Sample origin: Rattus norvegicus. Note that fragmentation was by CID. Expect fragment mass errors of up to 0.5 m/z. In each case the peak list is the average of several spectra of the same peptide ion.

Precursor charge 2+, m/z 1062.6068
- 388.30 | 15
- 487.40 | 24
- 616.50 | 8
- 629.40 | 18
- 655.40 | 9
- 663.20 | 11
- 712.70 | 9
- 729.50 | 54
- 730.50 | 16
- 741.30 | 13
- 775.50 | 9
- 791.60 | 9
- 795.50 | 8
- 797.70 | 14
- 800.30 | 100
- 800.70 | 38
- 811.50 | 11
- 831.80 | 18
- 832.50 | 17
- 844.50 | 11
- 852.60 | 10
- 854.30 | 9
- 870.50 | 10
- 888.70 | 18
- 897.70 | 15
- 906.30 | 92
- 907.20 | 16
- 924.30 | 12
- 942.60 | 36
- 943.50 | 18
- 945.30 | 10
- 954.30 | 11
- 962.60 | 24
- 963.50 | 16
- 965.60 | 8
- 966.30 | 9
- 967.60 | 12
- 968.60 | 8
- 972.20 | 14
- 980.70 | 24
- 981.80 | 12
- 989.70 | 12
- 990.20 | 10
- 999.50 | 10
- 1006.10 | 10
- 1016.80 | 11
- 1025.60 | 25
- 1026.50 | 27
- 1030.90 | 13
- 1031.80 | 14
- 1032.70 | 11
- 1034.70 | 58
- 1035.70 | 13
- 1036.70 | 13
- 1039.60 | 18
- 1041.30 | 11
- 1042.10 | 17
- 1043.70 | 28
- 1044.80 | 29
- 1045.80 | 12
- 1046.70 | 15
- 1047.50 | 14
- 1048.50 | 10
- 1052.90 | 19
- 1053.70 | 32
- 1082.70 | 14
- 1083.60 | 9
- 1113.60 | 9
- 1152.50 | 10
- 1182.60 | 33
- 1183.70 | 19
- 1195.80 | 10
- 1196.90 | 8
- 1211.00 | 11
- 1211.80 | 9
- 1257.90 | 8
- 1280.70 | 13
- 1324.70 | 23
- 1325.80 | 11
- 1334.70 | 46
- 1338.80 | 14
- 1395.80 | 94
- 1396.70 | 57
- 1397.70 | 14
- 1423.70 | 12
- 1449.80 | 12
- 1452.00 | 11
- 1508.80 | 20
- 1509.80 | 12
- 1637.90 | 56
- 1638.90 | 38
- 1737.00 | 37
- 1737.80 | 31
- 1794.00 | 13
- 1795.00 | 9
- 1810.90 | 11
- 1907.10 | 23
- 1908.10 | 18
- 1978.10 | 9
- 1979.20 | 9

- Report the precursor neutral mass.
  It comes to 2123.199 Da, via (m/z − 1.00728) × 2.

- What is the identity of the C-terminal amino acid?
  It is lysine (K).

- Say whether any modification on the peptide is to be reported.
  No, nothing to report.

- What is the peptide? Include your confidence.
  LSIPDFLRPLQDLEVGLAK, 99%

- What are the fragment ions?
  388.30: y4; 487.40: y5; 616.50: y6; 729.50: y7; 844.50: y8; 1182.60: y11; 1338.80: y12; 1452.00: y13; 800.30: y14(2+); 1810.90: y16; 906.30: y16(2+); 962.60: y17(2+); 1006.10: y18(2+); 942.60: b8; 1039.60: b9; 1280.70: b11; 1395.80: b12; 1508.80: b13; 1637.90: b14; 1737.00: b15; 1794.00: b16; 1907.10: b17; 1978.10: b18; 655.40: b6-H2O; 1053.70: prec-H2O(2+); 730.50: y7 isotope; 943.50: b8 isotope; 1183.70: y11 isotope; 1396.70: b12 isotope; 1509.80: b13 isotope; 1638.90: b14 isotope; 1737.80: b15 isotope; 1795.00: b16 isotope; 1908.10: b17 isotope; 1979.20: b18 isotope

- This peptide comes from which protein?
  Striated muscle-specific serine/threonine-protein kinase (Speg, Q63638), residues 1190 to 1208.